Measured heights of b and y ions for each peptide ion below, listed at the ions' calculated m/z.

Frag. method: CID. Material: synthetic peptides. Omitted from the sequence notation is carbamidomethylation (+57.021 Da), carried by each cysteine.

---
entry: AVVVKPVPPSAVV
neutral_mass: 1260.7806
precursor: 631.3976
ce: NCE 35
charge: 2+
mz: [217.15, 270.18, 369.25, 472.28, 487.81, 497.34, 523.32, 546.34, 569.33, 572.86, 693.47, 765.45, 790.52, 893.55, 974.60, 992.61, 1045.64, 1091.68]
I: [2, 6, 9, 1, 5, 5, 64, 12, 39, 100, 41, 16, 2, 12, 5, 6, 19, 2]
ann: ["y(2)", "b(3)", "b(4)", "y(5)", "b(10) 2+", "b(5)", "b(11) 2+", "y(11) 2+", "y(6)", "b(12) 2+", "b(7)", "y(8)", "b(8)", "y(9)", "b(10)", "y(10)", "b(11)", "y(11)"]

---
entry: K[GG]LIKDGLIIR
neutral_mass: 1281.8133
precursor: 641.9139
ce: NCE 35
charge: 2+
mz: [286.20, 288.20, 356.23, 356.72, 385.23, 401.29, 407.76, 441.77, 464.30, 469.31, 498.32, 514.37, 520.84, 571.39, 597.41, 686.42, 712.44, 769.46, 814.51, 882.54, 927.60, 995.62, 1040.68, 1108.71]
I: [2, 6, 26, 6, 2, 11, 7, 9, 3, 61, 8, 11, 10, 100, 20, 49, 32, 6, 90, 9, 91, 12, 12, 19]
ann: ["y(5) 2+", "y(2)", "b(2)", "b(5) 2+", "b(6) 2+", "y(3)", "y(7) 2+", "b(7) 2+", "y(8) 2+", "b(3)", "b(8) 2+", "y(4)", "y(9) 2+", "y(5)", "b(4)", "y(6)", "b(5)", "b(6)", "y(7)", "b(7)", "y(8)", "b(8)", "y(9)", "b(9)"]

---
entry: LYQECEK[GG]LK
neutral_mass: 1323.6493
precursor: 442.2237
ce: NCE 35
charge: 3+
mz: [147.11, 251.67, 260.20, 277.15, 316.19, 396.21, 405.21, 460.73, 502.33, 524.76, 533.24, 534.26, 589.78, 606.29, 631.38, 694.29, 791.41, 823.33, 920.45, 1065.47]
I: [9, 4, 25, 33, 2, 15, 12, 8, 31, 92, 16, 12, 7, 100, 14, 6, 4, 4, 2, 1]
ann: ["y(1)", "y(3) 2+", "y(2)", "b(2)", "y(4) 2+", "y(5) 2+", "b(3)", "y(6) 2+", "y(3)", "y(7) 2+", "b(7) 2+", "b(4)", "b(8) 2+", "y(8) 2+", "y(4)", "b(5)", "y(5)", "b(6)", "y(6)", "b(7)"]

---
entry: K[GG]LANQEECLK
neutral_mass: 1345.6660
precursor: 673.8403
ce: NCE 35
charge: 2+
mz: [260.20, 339.66, 356.23, 399.71, 403.69, 420.23, 427.27, 496.23, 541.31, 549.27, 678.31, 798.41, 806.37, 920.41, 927.45, 991.45, 1087.48, 1104.54, 1200.57]
I: [3, 3, 20, 2, 1, 13, 24, 1, 6, 14, 5, 7, 12, 41, 6, 100, 5, 8, 10]
ann: ["y(2)", "y(5) 2+", "b(2)", "b(6) 2+", "y(6) 2+", "y(3)", "b(3)", "y(8) 2+", "b(4)", "y(4)", "y(5)", "b(6)", "y(6)", "y(7)", "b(7)", "y(8)", "b(8)", "y(9)", "b(9)"]

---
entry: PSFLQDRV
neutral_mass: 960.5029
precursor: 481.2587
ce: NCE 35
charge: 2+
mz: [185.09, 274.19, 315.68, 332.16, 389.21, 422.72, 432.73, 445.24, 517.27, 573.30, 630.36, 688.33, 777.43, 844.43, 864.46]
I: [27, 22, 5, 24, 35, 47, 17, 20, 82, 8, 66, 14, 100, 7, 50]
ann: ["b(2)", "y(2)", "y(5) 2+", "b(3)", "y(3)", "b(7) 2+", "y(7) 2+", "b(4)", "y(4)", "b(5)", "y(5)", "b(6)", "y(6)", "b(7)", "y(7)"]

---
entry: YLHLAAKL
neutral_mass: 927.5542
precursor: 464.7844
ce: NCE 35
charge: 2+
mz: [260.20, 277.15, 326.71, 331.23, 383.25, 399.24, 402.27, 414.21, 515.36, 527.30, 598.33, 652.41, 669.37, 765.50, 797.47]
I: [7, 11, 100, 5, 8, 59, 17, 25, 28, 11, 10, 49, 37, 2, 8]
ann: ["y(2)", "b(2)", "y(6) 2+", "y(3)", "y(7) 2+", "b(7) 2+", "y(4)", "b(3)", "y(5)", "b(4)", "b(5)", "y(6)", "b(6)", "y(7)", "b(7)"]

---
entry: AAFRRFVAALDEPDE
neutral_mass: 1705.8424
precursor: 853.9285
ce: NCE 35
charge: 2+
mz: [360.14, 446.25, 495.79, 552.33, 609.84, 674.36, 780.40, 1218.67]
I: [2, 1, 3, 4, 100, 25, 59, 4]
ann: ["y(3)", "b(4)", "b(9) 2+", "b(10) 2+", "b(11) 2+", "b(12) 2+", "b(14) 2+", "b(11)"]

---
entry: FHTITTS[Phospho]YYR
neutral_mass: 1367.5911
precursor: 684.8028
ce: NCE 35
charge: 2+
mz: [285.13, 338.18, 386.18, 499.27, 501.25, 597.75, 600.31, 611.27, 668.24, 769.29, 870.34, 983.42, 1084.47]
I: [14, 2, 4, 100, 4, 1, 3, 2, 47, 1, 5, 4, 8]
ann: ["b(2)", "y(2)", "b(3)", "b(4)", "y(3)", "b(9) 2+", "b(5)", "y(9) 2+", "y(4)", "y(5)", "y(6)", "y(7)", "y(8)"]

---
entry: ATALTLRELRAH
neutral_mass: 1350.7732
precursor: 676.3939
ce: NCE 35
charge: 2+
mz: [496.30, 563.34, 598.86, 625.34, 727.45, 856.49, 1179.70]
I: [56, 100, 56, 11, 11, 100, 11]
ann: ["y(4)", "b(10) 2+", "b(11) 2+", "y(5)", "b(7)", "b(8)", "y(10)"]

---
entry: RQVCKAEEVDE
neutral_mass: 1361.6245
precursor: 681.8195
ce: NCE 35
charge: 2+
mz: [263.09, 285.17, 372.20, 384.24, 436.72, 490.21, 491.20, 501.25, 539.74, 544.27, 550.78, 603.77, 608.29, 620.24, 672.36, 691.28, 743.40, 819.37, 872.44, 1001.48, 1078.47, 1100.55, 1206.53, 1215.58]
I: [5, 3, 3, 9, 3, 1, 6, 9, 1, 14, 25, 4, 66, 5, 100, 2, 11, 1, 10, 6, 3, 2, 2, 1]
ann: ["y(2)", "b(2)", "b(6) 2+", "b(3)", "b(7) 2+", "y(8) 2+", "y(4)", "b(8) 2+", "y(9) 2+", "b(4)", "b(9) 2+", "y(10) 2+", "b(10) 2+", "y(5)", "b(5)", "y(6)", "b(6)", "y(7)", "b(7)", "b(8)", "y(9)", "b(9)", "y(10)", "b(10)"]